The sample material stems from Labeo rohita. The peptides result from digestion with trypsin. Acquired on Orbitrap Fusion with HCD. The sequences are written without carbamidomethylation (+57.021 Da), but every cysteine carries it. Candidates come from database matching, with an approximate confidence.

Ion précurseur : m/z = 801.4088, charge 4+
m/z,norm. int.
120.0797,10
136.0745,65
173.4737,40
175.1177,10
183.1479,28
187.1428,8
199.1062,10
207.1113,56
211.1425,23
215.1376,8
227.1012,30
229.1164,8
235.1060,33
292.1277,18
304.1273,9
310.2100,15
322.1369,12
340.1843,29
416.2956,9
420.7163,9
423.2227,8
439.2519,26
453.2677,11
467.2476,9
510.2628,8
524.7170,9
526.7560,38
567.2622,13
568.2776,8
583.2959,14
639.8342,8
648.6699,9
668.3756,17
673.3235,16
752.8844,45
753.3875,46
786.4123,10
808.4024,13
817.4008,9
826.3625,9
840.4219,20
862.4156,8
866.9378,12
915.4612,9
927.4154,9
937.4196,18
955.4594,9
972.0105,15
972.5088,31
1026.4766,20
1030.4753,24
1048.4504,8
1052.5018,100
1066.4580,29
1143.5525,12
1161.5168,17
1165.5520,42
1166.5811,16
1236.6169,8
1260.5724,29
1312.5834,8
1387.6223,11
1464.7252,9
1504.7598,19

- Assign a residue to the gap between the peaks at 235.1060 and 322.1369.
  Here the gap is 87.0309, a match for serine (S) with its residue mass of 87.0320.

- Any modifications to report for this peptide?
  None.

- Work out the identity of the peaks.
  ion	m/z
immonium Y	136.0745
y(1)	175.1177
int(PI-CO)	183.1479
int(EP-CO)	199.1062
a(2)	207.1113
int(PI)	211.1425
int(EP)	227.1012
int(VE)	229.1164
b(2)	235.1060
b(3)-H2O	304.1273
int(IVP)	310.2100
b(3)	322.1369
int(PEI)	340.1843
y(3)	416.2956
y(7)^2	420.7163
int(PIVE)	439.2519
int(PEIL)	453.2677
b(9)^2	524.7170
y(9)^2	526.7560
y(10)^2	583.2959
y(11)^2	639.8342
y(5)	668.3756
y(13)^2	752.8844
y(13)^2 iso1	753.3875
y(14)-H2O^2	808.4024
y(14)^2	817.4008
y(7)	840.4219
y(15)^2	866.9378
y(8)	955.4594
y(17)^2	972.0105
y(17)^2 iso1	972.5088
y(9)	1052.5018
b(10)	1161.5168
b(11)	1260.5724
y(13)	1504.7598

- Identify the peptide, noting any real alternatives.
    YASICQMHGIVPIVEPEILPDGDHDLKR - confident